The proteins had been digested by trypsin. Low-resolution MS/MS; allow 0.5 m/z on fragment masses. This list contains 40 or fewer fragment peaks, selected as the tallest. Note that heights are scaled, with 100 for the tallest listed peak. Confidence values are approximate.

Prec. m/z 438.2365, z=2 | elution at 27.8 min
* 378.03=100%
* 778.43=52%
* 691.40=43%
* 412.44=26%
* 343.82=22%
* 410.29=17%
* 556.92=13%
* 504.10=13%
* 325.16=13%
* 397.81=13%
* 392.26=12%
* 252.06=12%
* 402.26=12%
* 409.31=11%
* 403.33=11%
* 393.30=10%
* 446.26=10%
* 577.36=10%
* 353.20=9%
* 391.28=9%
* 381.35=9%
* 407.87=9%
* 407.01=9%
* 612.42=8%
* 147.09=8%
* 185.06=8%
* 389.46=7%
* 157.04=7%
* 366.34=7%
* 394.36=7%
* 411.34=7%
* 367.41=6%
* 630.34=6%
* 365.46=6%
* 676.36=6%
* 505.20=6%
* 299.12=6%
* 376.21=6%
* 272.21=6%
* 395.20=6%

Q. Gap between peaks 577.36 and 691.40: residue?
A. Gap: 114.04 | Match: asparagine (N) | Residue mass: 114.04

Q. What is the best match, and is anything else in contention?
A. PSNMSLVK, near certain

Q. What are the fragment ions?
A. 147.09 y1; 157.04 a2; 185.06 b2; 299.12 b3; 446.26 y4; 577.36 y5; 630.34 b6; 691.40 y6; 778.43 y7